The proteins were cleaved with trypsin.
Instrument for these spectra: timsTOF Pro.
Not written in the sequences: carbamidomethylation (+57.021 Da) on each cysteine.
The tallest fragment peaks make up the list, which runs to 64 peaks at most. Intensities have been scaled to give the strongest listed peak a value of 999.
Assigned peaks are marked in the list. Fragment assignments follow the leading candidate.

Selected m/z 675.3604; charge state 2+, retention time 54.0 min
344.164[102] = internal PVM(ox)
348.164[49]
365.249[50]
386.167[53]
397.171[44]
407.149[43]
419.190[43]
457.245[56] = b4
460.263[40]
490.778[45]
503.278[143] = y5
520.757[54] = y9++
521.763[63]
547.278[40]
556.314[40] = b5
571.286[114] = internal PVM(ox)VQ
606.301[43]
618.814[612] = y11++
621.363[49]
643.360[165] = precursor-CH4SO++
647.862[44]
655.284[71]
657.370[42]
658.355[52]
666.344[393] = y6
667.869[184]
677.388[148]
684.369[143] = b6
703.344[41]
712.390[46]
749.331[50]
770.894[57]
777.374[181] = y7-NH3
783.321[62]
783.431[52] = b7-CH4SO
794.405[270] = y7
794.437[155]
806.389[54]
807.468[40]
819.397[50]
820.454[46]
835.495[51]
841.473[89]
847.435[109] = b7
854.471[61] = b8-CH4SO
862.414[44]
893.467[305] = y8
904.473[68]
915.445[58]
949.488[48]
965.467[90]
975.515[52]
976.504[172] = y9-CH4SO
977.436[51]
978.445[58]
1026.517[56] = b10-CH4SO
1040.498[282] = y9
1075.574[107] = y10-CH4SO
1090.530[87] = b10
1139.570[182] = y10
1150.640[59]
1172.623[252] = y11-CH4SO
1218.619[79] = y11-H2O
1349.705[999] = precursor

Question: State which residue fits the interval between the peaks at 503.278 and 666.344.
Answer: Peak-to-peak difference 163.066; matches tyrosine (Y), residue mass 163.063.

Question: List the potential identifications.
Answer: LPVM(ox)VQYAGDLK
Probability correct: 99%

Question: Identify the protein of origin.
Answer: Cathepsin B (ctsba, A0A8D0CWB6, Sander lucioperca), residues 67 to 78.

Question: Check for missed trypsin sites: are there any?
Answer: None were missed.